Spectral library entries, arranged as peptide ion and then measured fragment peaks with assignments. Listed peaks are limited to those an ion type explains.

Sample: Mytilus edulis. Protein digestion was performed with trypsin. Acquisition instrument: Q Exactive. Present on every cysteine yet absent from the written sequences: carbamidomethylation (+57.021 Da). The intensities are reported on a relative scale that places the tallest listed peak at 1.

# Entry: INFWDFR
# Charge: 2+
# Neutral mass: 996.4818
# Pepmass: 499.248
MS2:
1) (86.097, 1.00) [immonium L/I]
2) (112.087, 0.02) [immonium R-NH3]
3) (120.081, 0.23) [immonium F]
4) (159.092, 0.07) [immonium W]
5) (175.119, 0.15) [y1]
6) (211.107, 0.08) [b2-NH3]
7) (228.133, 0.15) [b2]
8) (305.159, 0.08) [y2-NH3]
9) (322.186, 0.65) [y2]
10) (437.214, 0.11) [y3]
11) (623.293, 0.13) [y4]
12) (770.359, 0.21) [y5]
13) (867.370, 0.11) [y6-NH3]
14) (884.401, 0.16) [y6]
END
Conf.: 99%